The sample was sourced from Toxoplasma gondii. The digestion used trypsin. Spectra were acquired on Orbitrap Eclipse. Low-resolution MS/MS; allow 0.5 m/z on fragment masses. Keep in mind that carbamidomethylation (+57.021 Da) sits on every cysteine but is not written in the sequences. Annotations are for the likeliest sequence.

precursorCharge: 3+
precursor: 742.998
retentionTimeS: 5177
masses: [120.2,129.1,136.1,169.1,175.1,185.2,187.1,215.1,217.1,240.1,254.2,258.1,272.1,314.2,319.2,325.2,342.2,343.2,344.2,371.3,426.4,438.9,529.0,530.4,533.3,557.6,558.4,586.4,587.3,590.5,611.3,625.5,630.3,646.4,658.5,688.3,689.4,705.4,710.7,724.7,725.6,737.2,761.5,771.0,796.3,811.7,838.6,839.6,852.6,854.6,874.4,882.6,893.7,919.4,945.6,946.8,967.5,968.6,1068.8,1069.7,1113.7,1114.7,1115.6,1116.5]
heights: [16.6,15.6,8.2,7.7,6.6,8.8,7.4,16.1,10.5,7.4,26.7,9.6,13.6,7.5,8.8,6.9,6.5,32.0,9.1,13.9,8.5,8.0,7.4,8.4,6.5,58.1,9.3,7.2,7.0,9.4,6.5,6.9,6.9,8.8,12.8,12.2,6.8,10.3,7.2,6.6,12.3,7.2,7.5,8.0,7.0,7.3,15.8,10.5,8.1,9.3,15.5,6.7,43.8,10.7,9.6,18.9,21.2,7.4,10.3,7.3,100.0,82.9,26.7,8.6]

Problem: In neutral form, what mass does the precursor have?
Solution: Computed: 2225.972 Da. Method: (m/z − 1.00728) × 3.

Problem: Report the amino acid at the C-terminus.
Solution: It is arginine (R).

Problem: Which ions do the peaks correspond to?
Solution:
  175.1 y1 +R
  319.2 y3 +GS
  533.3 y5 +VD
  705.4 y7 +DG
  852.6 y8 +F
  967.5 y9 +D
  217.1 b2 +TD
  1113.7 b11
  557.6 b11^2
  761.5 y14-H2O^2
  737.2 prec-H2O^3
  120.2 imm. F
  968.6 y9+i
  1114.7 b11+i

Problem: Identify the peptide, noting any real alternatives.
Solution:
1. TDASPTDPSQLFDFDGVDGSR	very high

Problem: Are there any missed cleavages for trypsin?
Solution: No missed sites.

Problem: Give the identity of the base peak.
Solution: The ion b11 accounts for m/z 1113.7: the first 11 residues (TDASPTDPSQL), charge 1+.

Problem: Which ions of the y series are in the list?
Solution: y1, y3, y5, y7, y8 and y9.